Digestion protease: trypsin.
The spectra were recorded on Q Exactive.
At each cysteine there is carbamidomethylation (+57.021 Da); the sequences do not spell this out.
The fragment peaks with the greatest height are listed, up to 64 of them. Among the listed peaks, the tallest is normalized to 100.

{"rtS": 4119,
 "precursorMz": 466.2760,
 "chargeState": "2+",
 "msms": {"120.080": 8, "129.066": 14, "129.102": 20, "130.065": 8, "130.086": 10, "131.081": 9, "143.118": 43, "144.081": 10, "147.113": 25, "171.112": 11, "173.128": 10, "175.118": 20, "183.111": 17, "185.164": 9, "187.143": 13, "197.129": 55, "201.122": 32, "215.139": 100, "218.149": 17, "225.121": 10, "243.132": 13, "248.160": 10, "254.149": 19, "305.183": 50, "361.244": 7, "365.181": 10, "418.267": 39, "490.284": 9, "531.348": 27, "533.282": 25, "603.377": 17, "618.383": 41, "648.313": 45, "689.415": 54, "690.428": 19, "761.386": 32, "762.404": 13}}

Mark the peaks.
147.113,y1
218.149,y2
305.183,y3
418.267,y4
531.348,y5
618.383,y6
689.415,y7
243.132,b2
129.102,y1-18
130.086,y1-17
201.122,y2-17
225.121,b2-18
215.139,a2

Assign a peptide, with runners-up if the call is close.
EIASILSAK (firm)

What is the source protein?
Cardiac titin N2B isoform (Q7TMZ9), residues 68 to 76; number of other genes with the same peptide: 1.

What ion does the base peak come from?
That peak, m/z 215.139, is a2: the first 2 residues (EI), charge 1+, minus CO.

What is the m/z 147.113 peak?
m/z 147.113 = y1; the last residue (K), charge 1+.